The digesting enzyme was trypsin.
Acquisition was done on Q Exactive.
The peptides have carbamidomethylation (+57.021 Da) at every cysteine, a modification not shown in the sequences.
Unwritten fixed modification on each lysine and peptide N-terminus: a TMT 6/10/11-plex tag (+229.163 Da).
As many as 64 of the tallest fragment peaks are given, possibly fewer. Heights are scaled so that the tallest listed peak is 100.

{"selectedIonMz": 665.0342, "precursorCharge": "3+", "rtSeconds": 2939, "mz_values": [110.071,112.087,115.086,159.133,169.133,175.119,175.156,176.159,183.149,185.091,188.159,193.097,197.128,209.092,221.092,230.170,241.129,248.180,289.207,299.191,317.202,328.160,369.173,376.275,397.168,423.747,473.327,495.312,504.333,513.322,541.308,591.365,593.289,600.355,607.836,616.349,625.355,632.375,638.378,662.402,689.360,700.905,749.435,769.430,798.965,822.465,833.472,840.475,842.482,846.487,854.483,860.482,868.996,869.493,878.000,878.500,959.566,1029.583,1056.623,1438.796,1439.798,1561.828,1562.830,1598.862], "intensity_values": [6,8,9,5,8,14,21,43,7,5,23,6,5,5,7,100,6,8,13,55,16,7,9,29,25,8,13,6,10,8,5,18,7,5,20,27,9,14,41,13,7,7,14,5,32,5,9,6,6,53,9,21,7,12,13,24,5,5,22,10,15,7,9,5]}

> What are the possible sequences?
S(ph)PVSTRPLPSASQK (prob. 0.99)

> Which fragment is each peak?
Imm-R-NH3 112.087
whole tag 230.170
a1 369.173
y1 376.275
b1 397.168
y6++ 423.747
b3-H3PO4 495.312
y2 504.333
int. PVSTR 541.308
y3 591.365
b3 593.289
p-H3PO4+++ 632.375
y4 662.402
y11++ 700.905
y5 749.435
y13++ 798.965
y6 846.487
y7 959.566
y8 1056.623